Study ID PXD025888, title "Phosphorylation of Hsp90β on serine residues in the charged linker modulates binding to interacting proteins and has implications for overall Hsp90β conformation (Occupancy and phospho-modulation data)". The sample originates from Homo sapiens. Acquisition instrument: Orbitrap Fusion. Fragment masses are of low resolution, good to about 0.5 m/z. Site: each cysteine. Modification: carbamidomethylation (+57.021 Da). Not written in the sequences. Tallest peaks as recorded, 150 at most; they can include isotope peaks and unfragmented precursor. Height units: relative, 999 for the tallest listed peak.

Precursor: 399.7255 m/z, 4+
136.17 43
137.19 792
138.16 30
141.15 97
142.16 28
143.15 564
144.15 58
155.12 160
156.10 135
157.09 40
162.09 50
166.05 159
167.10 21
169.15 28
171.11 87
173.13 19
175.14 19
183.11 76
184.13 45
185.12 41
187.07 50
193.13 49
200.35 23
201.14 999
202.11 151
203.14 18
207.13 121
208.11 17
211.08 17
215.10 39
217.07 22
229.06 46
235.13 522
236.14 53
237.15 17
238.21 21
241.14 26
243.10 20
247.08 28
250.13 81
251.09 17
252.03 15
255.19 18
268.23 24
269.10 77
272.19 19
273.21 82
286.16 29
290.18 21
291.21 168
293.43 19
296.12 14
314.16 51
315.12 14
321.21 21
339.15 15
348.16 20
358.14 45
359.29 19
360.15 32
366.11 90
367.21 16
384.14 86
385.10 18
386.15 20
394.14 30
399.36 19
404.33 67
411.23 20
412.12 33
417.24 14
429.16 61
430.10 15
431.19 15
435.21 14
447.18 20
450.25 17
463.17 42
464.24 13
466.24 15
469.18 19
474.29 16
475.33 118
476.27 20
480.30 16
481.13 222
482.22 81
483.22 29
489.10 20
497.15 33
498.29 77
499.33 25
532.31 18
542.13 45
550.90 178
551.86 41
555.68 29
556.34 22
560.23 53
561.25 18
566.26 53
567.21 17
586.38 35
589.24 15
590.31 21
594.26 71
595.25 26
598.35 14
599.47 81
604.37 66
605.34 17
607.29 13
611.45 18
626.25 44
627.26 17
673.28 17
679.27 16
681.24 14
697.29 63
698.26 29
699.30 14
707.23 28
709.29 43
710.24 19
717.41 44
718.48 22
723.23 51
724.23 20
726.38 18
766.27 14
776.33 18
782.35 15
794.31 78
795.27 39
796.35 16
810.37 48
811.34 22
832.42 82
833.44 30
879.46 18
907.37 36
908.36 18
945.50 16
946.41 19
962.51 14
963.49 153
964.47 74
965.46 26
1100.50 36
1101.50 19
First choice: AVDIPHMDIEALK(+8)K(+8)
Est. probability: 0.99
Formula: C58[13C]12H118N14[15N]4O21S; Cleavages seen: 12 of 13; From protein: Large ribosomal subunit protein uL1 (RPL10A, P62906); Protein's organism: Homo sapiens; Observed mass: 1594.873 Da; Stretches of unproven order: A1-V2
Interpreted peaks: y1-H2O at 137.19; a2 at 143.15; y1 at 155.12; b2 at 171.11; y2-H2O at 273.21; b3 at 286.16; y2 at 291.21; y3 at 404.33; y4 at 475.33; y4 iso1 at 476.27; y9²⁺ at 550.90; y5-H2O at 586.38; y10²⁺ at 599.47; y5 at 604.37; y5 iso1 at 605.34; y6 at 717.41; y6 iso1 at 718.48; y7 at 832.42; y7 iso1 at 833.44; y8 at 963.49; y8 iso1 at 964.47; y9 at 1100.50; y9 iso1 at 1101.50